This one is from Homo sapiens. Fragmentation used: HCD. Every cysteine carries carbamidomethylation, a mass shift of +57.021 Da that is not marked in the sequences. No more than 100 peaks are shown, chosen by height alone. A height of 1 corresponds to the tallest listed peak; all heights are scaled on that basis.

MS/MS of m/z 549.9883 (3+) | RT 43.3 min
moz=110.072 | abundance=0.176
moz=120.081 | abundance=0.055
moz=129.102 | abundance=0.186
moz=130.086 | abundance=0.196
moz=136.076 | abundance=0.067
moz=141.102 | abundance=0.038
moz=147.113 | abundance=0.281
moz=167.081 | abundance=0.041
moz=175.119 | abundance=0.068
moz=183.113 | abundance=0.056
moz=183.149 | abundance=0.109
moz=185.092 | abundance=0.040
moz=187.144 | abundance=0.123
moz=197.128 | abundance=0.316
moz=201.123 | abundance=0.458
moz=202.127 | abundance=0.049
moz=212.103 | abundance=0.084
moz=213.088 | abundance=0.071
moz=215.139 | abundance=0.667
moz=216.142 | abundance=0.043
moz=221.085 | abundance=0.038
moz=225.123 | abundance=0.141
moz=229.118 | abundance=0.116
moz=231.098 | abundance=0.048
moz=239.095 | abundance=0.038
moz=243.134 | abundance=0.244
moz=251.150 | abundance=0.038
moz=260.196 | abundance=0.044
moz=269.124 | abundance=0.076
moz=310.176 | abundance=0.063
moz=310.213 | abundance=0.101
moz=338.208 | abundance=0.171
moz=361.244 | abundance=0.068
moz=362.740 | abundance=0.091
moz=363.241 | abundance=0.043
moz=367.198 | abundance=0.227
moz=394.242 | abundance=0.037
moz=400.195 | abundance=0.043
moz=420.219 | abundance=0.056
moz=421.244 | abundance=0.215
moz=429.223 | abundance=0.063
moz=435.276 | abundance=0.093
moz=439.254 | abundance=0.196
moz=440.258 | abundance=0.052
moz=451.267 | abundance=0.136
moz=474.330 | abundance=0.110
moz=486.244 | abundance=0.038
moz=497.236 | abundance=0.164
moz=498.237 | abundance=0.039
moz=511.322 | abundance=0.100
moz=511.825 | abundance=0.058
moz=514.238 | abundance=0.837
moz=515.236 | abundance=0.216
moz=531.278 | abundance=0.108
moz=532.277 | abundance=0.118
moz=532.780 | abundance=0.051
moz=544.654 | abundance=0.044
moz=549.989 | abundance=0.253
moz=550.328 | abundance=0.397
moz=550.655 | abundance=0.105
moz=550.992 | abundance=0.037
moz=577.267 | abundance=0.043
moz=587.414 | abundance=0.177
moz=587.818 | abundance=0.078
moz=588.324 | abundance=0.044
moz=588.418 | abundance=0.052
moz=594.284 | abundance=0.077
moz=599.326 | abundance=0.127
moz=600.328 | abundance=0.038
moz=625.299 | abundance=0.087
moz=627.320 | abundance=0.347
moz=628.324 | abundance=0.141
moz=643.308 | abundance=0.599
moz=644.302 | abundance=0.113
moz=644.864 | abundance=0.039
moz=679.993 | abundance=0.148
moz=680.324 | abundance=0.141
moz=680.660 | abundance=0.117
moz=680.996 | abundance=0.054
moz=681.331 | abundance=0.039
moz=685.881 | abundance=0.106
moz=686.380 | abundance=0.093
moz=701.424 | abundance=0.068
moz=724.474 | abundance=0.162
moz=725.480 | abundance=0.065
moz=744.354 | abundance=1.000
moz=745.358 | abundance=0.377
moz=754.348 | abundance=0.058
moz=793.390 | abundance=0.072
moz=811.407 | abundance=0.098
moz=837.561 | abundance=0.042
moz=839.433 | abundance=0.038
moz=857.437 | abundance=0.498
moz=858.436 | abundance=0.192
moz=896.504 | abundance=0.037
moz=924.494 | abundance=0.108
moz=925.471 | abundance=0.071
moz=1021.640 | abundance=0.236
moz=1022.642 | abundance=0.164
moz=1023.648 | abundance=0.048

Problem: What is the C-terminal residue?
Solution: The residue is lysine (K).

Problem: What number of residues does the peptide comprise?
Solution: 14 residues in total.

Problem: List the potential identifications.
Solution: RENNLPSLHLITIK 99%

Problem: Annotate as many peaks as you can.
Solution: 110.072 Imm-H, 129.102 y1-H2O, 130.086 y1-NH3, 147.113 y1, 260.196 y2, 269.124 b2-NH3, 361.244 y3, 362.740 y6 2+, 363.241 y6 2+ isotope, 400.195 b3, 451.267 SLHL internal, 474.330 y4, 486.244 a4, 511.322 y9 2+, 511.825 y9 2+ isotope, 514.238 b4, 531.278 b9 2+, 549.989 parent 3+, 550.328 parent 3+ isotope, 587.414 y5, 587.818 b10 2+, 588.324 b10 2+ isotope, 588.418 y5 isotope, 599.326 a5, 600.328 a5 isotope, 627.320 b5, 628.324 b5 isotope, 685.881 b12-H2O 2+, 686.380 b12-H2O 2+ isotope, 724.474 y6, 725.480 y6 isotope, 793.390 b7-H2O, 811.407 b7, 837.561 y7, 924.494 b8, 1021.640 y9, 1022.642 y9 isotope, 1023.648 y9 2nd isotope

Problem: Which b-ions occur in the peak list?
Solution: b3, b4, b5, b7, b8, b9 and b10.

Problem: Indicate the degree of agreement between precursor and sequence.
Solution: The calculated value is m/z 549.9895, and the resulting error is -2.3 ppm.